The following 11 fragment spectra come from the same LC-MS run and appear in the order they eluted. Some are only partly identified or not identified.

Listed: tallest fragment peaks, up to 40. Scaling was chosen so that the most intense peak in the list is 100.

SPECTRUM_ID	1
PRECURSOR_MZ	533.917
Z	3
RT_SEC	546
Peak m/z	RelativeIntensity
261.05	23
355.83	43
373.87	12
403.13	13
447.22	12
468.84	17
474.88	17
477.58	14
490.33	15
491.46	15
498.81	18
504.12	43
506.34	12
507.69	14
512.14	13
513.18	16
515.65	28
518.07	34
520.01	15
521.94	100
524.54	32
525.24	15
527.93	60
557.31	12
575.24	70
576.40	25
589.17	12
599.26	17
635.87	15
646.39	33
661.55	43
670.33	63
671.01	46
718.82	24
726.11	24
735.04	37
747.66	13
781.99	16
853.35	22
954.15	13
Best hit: unknown
Measured neutral mass: 1598.729 Da

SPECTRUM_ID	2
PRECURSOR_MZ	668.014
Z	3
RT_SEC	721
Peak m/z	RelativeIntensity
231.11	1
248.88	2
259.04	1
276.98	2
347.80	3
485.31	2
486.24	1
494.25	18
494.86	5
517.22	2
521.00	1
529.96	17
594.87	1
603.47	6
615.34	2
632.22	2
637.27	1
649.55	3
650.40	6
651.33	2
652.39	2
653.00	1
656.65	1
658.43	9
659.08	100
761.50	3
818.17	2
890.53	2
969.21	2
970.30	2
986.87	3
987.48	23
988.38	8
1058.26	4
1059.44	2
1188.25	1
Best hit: no peptide assigned
Measured neutral mass: 2001.020 Da

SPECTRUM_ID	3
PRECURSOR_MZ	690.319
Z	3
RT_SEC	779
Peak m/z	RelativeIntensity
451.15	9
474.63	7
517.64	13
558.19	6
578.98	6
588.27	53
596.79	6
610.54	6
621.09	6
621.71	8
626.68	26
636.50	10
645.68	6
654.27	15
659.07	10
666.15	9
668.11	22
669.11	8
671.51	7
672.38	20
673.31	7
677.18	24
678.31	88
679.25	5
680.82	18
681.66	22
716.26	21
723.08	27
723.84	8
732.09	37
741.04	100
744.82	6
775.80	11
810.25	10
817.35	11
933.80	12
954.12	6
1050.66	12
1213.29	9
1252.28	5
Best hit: unknown
Measured neutral mass: 2067.935 Da

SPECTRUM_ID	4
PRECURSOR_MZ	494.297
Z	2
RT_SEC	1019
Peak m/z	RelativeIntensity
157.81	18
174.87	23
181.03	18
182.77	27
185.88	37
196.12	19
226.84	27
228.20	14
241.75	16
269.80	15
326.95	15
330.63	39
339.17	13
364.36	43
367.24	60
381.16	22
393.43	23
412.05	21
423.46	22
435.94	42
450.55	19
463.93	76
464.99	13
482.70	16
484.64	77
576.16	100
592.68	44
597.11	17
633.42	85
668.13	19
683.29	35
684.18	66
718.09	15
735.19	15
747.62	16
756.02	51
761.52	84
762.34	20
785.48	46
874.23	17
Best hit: ILQGIQTSK, probability 0.45
Measured neutral mass: 986.579 Da
Fragment annotation: 226.84 b2; 326.95 a3; 381.16 y7^2+; 412.05 b4; 576.16 y5; 633.42 y6; 761.52 y7; 762.34 y7 isotope; 874.23 y8

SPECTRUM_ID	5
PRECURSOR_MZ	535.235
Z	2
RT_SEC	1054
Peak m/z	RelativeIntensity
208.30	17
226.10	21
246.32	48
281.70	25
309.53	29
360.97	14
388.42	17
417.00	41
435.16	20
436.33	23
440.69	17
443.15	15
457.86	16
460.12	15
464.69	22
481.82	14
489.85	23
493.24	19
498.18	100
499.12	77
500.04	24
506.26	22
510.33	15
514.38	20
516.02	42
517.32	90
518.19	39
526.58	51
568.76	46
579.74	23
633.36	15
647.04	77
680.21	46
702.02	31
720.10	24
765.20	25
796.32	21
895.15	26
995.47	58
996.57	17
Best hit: unassigned
Measured neutral mass: 1068.455 Da

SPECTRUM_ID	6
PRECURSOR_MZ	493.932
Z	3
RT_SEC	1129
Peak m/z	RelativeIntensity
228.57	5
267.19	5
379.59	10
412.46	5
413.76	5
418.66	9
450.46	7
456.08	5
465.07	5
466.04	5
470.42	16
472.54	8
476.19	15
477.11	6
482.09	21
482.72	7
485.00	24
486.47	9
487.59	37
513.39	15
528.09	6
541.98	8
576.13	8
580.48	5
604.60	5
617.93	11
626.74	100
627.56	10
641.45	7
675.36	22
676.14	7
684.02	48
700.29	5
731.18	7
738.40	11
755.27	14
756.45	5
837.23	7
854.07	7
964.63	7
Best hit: unassigned
Measured neutral mass: 1478.774 Da

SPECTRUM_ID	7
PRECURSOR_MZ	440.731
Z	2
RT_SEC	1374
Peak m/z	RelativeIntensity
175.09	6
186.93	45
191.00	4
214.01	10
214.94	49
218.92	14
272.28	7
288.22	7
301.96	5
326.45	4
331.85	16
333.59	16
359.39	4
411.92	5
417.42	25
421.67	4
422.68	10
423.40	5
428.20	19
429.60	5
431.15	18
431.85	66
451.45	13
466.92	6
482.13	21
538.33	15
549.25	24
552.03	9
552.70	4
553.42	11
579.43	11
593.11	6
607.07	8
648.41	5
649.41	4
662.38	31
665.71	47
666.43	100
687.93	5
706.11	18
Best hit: unknown
Measured neutral mass: 879.447 Da

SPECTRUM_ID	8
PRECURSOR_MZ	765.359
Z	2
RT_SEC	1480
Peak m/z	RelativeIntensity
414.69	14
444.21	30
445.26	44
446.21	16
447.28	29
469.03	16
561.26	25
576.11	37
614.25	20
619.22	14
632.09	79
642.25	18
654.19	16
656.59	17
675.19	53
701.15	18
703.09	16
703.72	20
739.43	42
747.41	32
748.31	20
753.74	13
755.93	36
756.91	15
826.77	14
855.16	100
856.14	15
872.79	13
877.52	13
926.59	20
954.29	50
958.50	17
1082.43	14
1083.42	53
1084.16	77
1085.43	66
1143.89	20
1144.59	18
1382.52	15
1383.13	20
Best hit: unknown
Measured neutral mass: 1528.703 Da

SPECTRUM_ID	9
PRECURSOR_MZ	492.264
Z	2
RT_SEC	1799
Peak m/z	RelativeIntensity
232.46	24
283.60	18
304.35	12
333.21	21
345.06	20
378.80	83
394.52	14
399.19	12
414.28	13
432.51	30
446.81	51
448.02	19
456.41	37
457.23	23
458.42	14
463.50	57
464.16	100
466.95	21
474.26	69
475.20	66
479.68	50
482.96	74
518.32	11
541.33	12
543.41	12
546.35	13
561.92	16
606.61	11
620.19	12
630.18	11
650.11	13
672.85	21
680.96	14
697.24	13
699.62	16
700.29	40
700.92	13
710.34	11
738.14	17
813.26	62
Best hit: AVIDQYFK, probability 0.85
Calculated mass: 982.5124 Da
Share of listed intensity explained: 16%
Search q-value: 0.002
Protein match: Twitching motility protein (Amuc_0166, B2ULW6)
Measured neutral mass: 982.513 Da
Fragment annotation: 399.19 b4; 482.96 prec-18^2+; 700.29 y5; 813.26 y6

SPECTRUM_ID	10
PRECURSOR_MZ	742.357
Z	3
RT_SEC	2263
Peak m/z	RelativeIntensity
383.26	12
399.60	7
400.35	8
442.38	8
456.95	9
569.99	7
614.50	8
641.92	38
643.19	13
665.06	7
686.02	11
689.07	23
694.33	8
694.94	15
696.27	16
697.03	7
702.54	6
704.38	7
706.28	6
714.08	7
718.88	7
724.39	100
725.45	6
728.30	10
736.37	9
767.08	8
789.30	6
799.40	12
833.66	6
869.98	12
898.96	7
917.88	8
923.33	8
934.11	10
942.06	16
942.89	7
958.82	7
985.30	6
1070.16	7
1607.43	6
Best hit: no confident match
Measured neutral mass: 2224.049 Da

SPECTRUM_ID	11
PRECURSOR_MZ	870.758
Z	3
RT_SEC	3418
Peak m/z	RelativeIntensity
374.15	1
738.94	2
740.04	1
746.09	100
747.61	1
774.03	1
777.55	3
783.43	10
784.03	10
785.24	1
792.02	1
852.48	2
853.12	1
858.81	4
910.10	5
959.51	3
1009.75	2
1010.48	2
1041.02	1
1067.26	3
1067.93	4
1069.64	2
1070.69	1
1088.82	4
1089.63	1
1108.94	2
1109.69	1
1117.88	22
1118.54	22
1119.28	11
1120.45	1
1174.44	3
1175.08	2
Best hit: unknown
Measured neutral mass: 2609.252 Da

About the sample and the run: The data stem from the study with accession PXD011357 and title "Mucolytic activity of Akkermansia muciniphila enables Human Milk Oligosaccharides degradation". Sample: Akkermansia muciniphila ATCC BAA-835. Proteolysis was carried out with trypsin. Tandem mass spectra were obtained on LTQ Orbitrap by means of CID fragmentation. Fragments were measured at unit resolution, so match them within 0.5 m/z.